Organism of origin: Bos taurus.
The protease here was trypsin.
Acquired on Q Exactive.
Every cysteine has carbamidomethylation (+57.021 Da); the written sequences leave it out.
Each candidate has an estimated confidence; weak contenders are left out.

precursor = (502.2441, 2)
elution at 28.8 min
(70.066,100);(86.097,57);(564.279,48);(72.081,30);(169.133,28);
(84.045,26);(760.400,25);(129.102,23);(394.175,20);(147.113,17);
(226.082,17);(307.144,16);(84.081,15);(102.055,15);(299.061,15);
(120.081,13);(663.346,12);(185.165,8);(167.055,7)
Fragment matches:
y1 +K	147.113
y2 +C	307.144
y3 +S	394.175
y5 +GL	564.279
y6 +V	663.346
y7 +P	760.400
y1-H2O	129.102
b2-H2O	226.082
a1	102.055
imm(P)	70.066
imm(V)	72.081
imm(E-H2O)	84.045
imm(K-NH3)	84.081
imm(L/I)	86.097
Potential peptides:
  ENPVGLSCK, 99%
Formula: C41H70N12O15S
Mass error: -6.8 ppm
Bonds covered: 6 of 8
Precursor neutral mass: 1002.474 Da
Order not fixed by the main ion series: E1-N2, G5-L6